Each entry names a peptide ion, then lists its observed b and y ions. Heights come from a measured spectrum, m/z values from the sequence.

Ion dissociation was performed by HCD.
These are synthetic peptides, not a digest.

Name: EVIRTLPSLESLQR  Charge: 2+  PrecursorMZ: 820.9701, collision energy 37
```
- 1466.821 8% <b13>
- 1338.763 7% <b12>
- 1225.679 14% <b11>
- 1143.637 37% <y10>
- 1138.647 25% <b10>
- 1042.589 22% <y9>
- 1009.604 13% <b9>
- 929.505 100% <y8>
- 896.520 17% <b8>
- 832.452 8% <y7>
- 756.449 21% <y13²⁺>
- 745.420 5% <y6>
- 712.435 22% <b6>
- 706.915 5% <y12²⁺>
- 650.373 5% <y11²⁺>
- 632.336 3% <y5>
- 599.351 11% <b5>
- 503.294 35% <y4>
- 498.303 13% <b4>
- 465.256 3% <y8²⁺>
- 416.262 3% <y3>
- 342.202 3% <b3>
- 303.178 6% <y2>
- 229.118 22% <b2>
- 175.119 50% <y1>
```

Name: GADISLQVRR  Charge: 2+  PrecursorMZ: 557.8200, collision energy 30
```
- 940.521 17% <b9>
- 784.420 1% <b8>
- 758.463 8% <y6>
- 529.309 4% <y9²⁺>
- 493.791 11% <y8²⁺>
- 444.209 5% <b5>
- 436.277 100% <y7²⁺>
- 379.735 8% <y6²⁺>
- 357.177 4% <b4>
- 331.220 2% <y2>
- 244.093 20% <b3>
- 175.119 31% <y1>
- 129.066 4% <b2>
```

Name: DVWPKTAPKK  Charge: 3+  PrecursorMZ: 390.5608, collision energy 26
```
- 769.493 14% <y7>
- 672.440 6% <y6>
- 544.345 15% <y5>
- 478.290 100% <y8²⁺>
- 443.298 4% <y4>
- 401.182 2% <b3>
- 385.250 47% <y7²⁺>
- 372.261 13% <y3>
- 336.724 7% <y6²⁺>
- 275.208 3% <y2>
- 272.676 2% <y5²⁺>
- 215.103 14% <b2>
- 186.634 4% <y3²⁺>
- 147.113 27% <y1>
```

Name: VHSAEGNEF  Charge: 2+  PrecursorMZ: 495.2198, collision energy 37
```
- 824.353 10% <b8>
- 695.311 34% <b7>
- 581.268 18% <b6>
- 524.246 24% <b5>
- 445.686 3% <y8²⁺>
- 395.204 16% <b4>
- 324.167 34% <b3>
- 237.135 98% <b2>
- 166.086 100% <y1>
```

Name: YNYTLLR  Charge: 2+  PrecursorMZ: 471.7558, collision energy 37
```
- 779.441 64% <y6>
- 665.398 100% <y5>
- 502.335 70% <y4>
- 441.177 1% <b3>
- 401.287 50% <y3>
- 288.203 25% <y2>
- 278.114 45% <b2>
- 175.119 69% <y1>
```

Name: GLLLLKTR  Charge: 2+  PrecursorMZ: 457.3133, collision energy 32
```
- 743.514 53% <y6>
- 739.508 1% <b7>
- 630.430 98% <y5>
- 517.346 100% <y4>
- 510.365 1% <b5>
- 428.803 4% <y7²⁺>
- 404.262 41% <y3>
- 397.281 8% <b4>
- 372.261 44% <y6²⁺>
- 315.719 22% <y5²⁺>
- 284.197 48% <b3>
- 276.167 11% <y2>
- 259.176 4% <y4²⁺>
- 175.119 11% <y1>
- 171.113 29% <b2>
```

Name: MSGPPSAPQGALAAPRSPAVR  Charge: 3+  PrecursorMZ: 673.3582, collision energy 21
```
- 981.446 1% <b11>
- 944.013 11% <y20²⁺>
- 900.497 15% <y19²⁺>
- 871.987 9% <y18²⁺>
- 823.460 66% <y17²⁺>
- 774.934 16% <y16²⁺>
- 731.418 26% <y15²⁺>
- 695.899 100% <y14²⁺>
- 647.373 1% <y13²⁺>
- 628.276 19% <b7>
- 583.344 1% <y12²⁺>
- 557.239 4% <b6>
- 519.314 1% <y10²⁺>
- 470.207 2% <b5>
- 391.735 1% <y7²⁺>
- 373.154 6% <b4>
- 276.101 4% <b3>
- 219.080 5% <b2>
- 175.119 1% <y1>
```

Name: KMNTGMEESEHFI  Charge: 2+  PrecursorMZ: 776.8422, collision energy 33
```
- 1293.542 20% <y11>
- 1274.514 17% <b11>
- 1179.499 18% <y10>
- 1137.455 100% <b10>
- 1078.451 26% <y9>
- 1008.412 9% <b9>
- 921.380 11% <b8>
- 890.389 15% <y7>
- 792.338 14% <b7>
- 761.346 11% <y6>
- 711.295 25% <b12²⁺>
- 663.295 12% <b6>
- 637.761 90% <b11²⁺>
- 632.304 12% <y5>
- 545.272 9% <y4>
- 416.229 65% <y3>
- 374.186 18% <b3>
- 279.170 35% <y2>
- 260.143 23% <b2>
```

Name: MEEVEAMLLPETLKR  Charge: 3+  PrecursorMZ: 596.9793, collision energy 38
```
- 1300.729 2% <y11>
- 1171.687 7% <y10>
- 1100.650 6% <y9>
- 969.609 15% <y8>
- 856.525 25% <y7>
- 820.322 2% <b7>
- 743.441 100% <y6>
- 689.281 8% <b6>
- 646.388 10% <y5>
- 517.346 17% <y4>
- 489.201 2% <b4>
- 416.298 1% <y3>
- 390.133 12% <b3>
- 372.224 16% <y6²⁺>
- 303.214 2% <y2>
- 261.090 21% <b2>
- 175.119 26% <y1>
```

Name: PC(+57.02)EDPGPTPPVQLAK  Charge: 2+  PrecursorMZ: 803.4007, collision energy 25
```
- 1459.689 3% <b14>
- 1388.651 2% <b13>
- 1348.711 8% <y13>
- 1275.567 3% <b12>
- 1219.668 6% <y12>
- 1147.509 3% <b11>
- 1104.641 72% <y11>
- 1007.588 7% <y10>
- 950.567 10% <y9>
- 854.335 21% <b8>
- 754.874 5% <y14²⁺>
- 752.466 37% <y7>
- 656.234 8% <b6>
- 655.414 3% <y6>
- 610.338 2% <y12²⁺>
- 552.824 9% <y11²⁺>
- 502.160 100% <b4>
- 459.293 6% <y4>
- 387.133 14% <b3>
- 331.234 4% <y3>
- 258.091 23% <b2>
- 218.150 8% <y2>
- 147.113 7% <y1>
```

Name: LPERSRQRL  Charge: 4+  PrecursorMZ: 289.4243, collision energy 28
```
- 472.773 2% <y7²⁺>
- 434.243 1% <b7²⁺>
- 416.262 2% <y3>
- 370.214 1% <b6²⁺>
- 347.869 100% <y8³⁺>
- 341.865 3% <b8³⁺>
- 330.201 3% <y5²⁺>
- 315.518 4% <y7³⁺>
- 288.203 1% <y2>
- 272.503 5% <y6³⁺>
- 132.102 1% <y1>
```

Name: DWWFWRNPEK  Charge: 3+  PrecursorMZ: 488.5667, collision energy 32
```
- 976.500 19% <y7>
- 829.432 40% <y6>
- 674.833 2% <y9²⁺>
- 643.352 13% <y5>
- 594.772 3% <b8²⁺>
- 581.793 100% <y8²⁺>
- 488.754 67% <y7²⁺>
- 487.251 4% <y4>
- 415.219 14% <y6²⁺>
- 373.208 10% <y3>
- 322.180 4% <y5²⁺>
- 302.114 28% <b2>
- 276.155 2% <y2>
- 147.113 30% <y1>
```